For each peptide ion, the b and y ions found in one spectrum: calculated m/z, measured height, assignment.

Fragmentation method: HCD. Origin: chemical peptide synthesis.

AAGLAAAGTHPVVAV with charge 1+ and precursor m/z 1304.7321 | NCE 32
200.103	40	b3+
288.192	54	y3+
313.187	135	b4+
384.224	263	b5+
455.261	320	b6+
484.313	266	y5+
526.298	200	b7+
583.320	112	b8+
621.372	246	y6+
684.367	215	b9+
722.420	62	y7+
779.441	151	y8+
821.426	999	b10+
850.478	134	y9+
918.479	216	b11+
921.515	85	y10+
992.552	46	y11+
1017.548	445	b12+
1116.616	462	b13+
1162.658	63	y13+
1187.653	332	b14+

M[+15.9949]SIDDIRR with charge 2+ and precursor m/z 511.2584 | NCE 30
175.119	867	y1+
235.075	293	b2+
280.169	999	y4++
337.683	84	y5++
348.159	245	b3+
394.225	199	y6++
437.741	247	y7++
444.304	550	y3+
463.186	251	b4+
559.331	388	y4+
578.213	250	b5+
674.358	265	y5+
847.398	232	b7+

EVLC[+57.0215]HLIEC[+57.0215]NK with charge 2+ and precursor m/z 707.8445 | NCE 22
147.113	222	y1+
229.118	350	b2+
261.156	256	y2+
342.202	149	b3+
421.186	385	y3+
457.232	142	y7++
502.233	115	b4+
537.247	391	y8++
550.229	568	y4+
593.789	999	y9++
639.292	198	b5+
643.323	356	y10++
663.313	628	y5+
752.376	386	b6+
776.397	236	y6+
865.460	493	b7+
913.456	586	y7+
994.503	236	b8+
1073.487	431	y8+
1154.533	157	b9+
1186.571	140	y9+
1268.576	215	b10+

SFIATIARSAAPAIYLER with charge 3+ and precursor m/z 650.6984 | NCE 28
175.119	383	y1+
235.108	510	b2+
348.192	187	b3+
419.229	71	b4+
431.245	401	y7++
474.269	58	b9++
580.309	97	y4+
629.351	91	b13++
659.367	182	y12++
693.393	128	y5+
715.909	148	y13++
764.430	85	y6+
766.433	496	y14++
801.952	999	y15++
858.494	719	y16++
861.483	291	y7+
932.520	90	y8+
1089.605	207	b11+
1090.589	106	y10+

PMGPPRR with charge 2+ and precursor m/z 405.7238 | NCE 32
175.119	999	y1+
229.101	100	b2+
291.677	353	y5++
357.197	252	y6++
582.347	502	y5+
636.329	183	b6+
713.388	258	y6+

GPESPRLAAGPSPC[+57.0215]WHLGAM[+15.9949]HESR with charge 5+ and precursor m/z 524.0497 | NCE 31
155.081	924	b2+
175.119	40	y1+
262.151	295	y2+
264.630	95	y4++
284.124	204	b3+
306.148	27	y8+++
312.659	20	b6++
338.148	26	y5++
351.835	65	y9+++
369.201	28	b7++
371.156	82	b4+
373.666	15	y6++
391.194	173	y3+
402.177	118	y7++
404.719	58	b8++
413.861	52	y10+++
440.238	118	b9++
458.719	169	y8++
468.749	80	b10++
499.556	999	y12+++
527.248	289	y9++
528.253	237	y4+
528.566	138	y13+++
560.791	33	b12++
560.917	314	y14+++
579.924	165	y15+++
603.603	20	y16+++
609.317	13	b13++
620.288	174	y10++
624.305	30	b18+++
624.310	30	b6+
675.288	13	y5+
700.303	165	y11++
737.394	21	b7+
746.325	13	y6+
748.830	946	y12++
778.372	35	y21+++
792.346	258	y13++
803.346	169	y7+
808.431	41	b8+
840.872	85	y14++
869.383	63	y15++
879.468	46	b9+
904.901	31	y16++
916.431	76	y8+
936.490	49	b10+
1053.489	34	y9+
1239.569	14	y10+

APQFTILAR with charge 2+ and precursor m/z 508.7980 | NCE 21
169.097	144	b2+
175.119	32	y1+
246.156	56	y2+
287.190	9	y5++
297.156	69	b3+
359.240	95	y3+
424.753	182	y7++
444.224	85	b4+
472.324	85	y4+
473.279	999	y8++
545.272	36	b5+
573.372	213	y5+
658.356	16	b6+
720.440	279	y6+
771.440	15	b7+
842.477	11	b8+
848.499	221	y7+
945.552	7	y8+

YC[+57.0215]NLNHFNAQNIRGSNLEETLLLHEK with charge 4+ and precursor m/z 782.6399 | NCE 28
147.113	166	y1+
276.155	149	y2+
324.101	413	b2+
376.737	80	y6++
413.214	562	y3+
427.261	200	y7++
438.144	102	b3+
491.782	126	y8++
526.298	655	y4+
556.303	105	y9++
635.292	231	b16+++
639.382	999	y5+
669.867	83	y11++
672.987	94	b17+++
716.001	172	b18+++
752.466	565	y6+
759.015	275	b19+++
792.698	102	b20+++
821.763	92	y21+++
853.514	641	y7+
859.777	197	y22+++
935.486	594	y24+++
952.434	969	b16++
982.557	626	y8+
988.830	238	y25+++
1008.977	725	b17++
1073.498	680	b18++
1090.077	231	y19++
1111.599	215	y9+
1138.019	429	b19++
1163.611	114	y20++
1188.543	237	b20++

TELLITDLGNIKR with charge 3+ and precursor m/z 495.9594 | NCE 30
175.119	147	y1+
231.098	894	b2+
294.185	35	y5++
303.214	36	y2+
344.182	321	b3+
350.727	171	y6++
408.240	67	y7++
457.266	99	b4+
458.764	615	y8++
515.306	999	y9++
530.341	38	y4+
571.848	602	y10++
587.362	265	y5+
628.390	833	y11++
692.912	99	y12++
700.446	140	y6+
815.473	175	y7+
916.521	415	y8+
1029.605	121	y9+

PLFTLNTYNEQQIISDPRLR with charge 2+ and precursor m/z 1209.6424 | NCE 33
175.119	37	y1+
211.144	34	b2+
288.203	8	y2+
358.213	21	b3+
459.260	31	b4+
541.357	999	y4+
686.387	11	b6+
743.416	7	y6+
856.500	6	y7+
1193.584	21	b10+
1321.642	9	b11+
1449.701	19	b12+
1562.785	11	b13+
1877.928	22	b16+

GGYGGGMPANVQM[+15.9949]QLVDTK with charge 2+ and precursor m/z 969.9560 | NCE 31
115.050	16	b2+
147.113	176	y1+
248.160	709	y2+
278.114	95	b3+
335.135	148	b4+
363.187	565	y3+
392.156	50	b5+
449.178	257	b6+
462.256	330	y4+
539.284	16	y9++
575.340	188	y5+
580.218	142	b7+
677.271	22	b8+
680.350	418	y12++
703.398	144	y6+
745.871	63	y13++
748.308	41	b9+
831.403	24	y16++
850.434	190	y7+
862.351	22	b10+
978.492	241	y8+
1077.561	127	y9+
1089.478	24	b12+
1191.604	154	y10+
1262.641	84	y11+
1359.694	999	y12+
1490.734	23	y13+
1547.756	24	y14+
1604.777	17	y15+
1661.799	21	y16+

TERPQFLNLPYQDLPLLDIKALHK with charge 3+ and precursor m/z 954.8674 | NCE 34
147.113	168	y1+
284.172	100	y2+
387.199	102	b3+
468.293	148	y4+
550.298	148	b9++
574.364	214	y10++
596.388	209	y5+
709.472	164	y6+
759.378	114	b6+
824.499	124	y7+
872.462	131	b7+
937.583	132	y8+
986.505	482	b8+
1050.667	118	y9+
1099.589	999	b9+
1147.720	743	y10+
1359.706	139	b11+
1602.791	339	b13+

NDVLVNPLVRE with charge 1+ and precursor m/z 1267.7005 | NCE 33
230.077	130	b2+
304.162	66	y2+
329.146	502	b3+
403.230	44	y3+
442.230	324	b4+
516.314	10	y4+
541.298	132	b5+
613.367	245	y5+
655.341	54	b6+
727.410	87	y6+
752.394	33	b7+
826.478	31	y7+
865.478	31	b8+
939.562	47	y8+
964.546	19	b9+
1038.631	999	y9+
1120.647	106	b10+
1153.658	19	y10+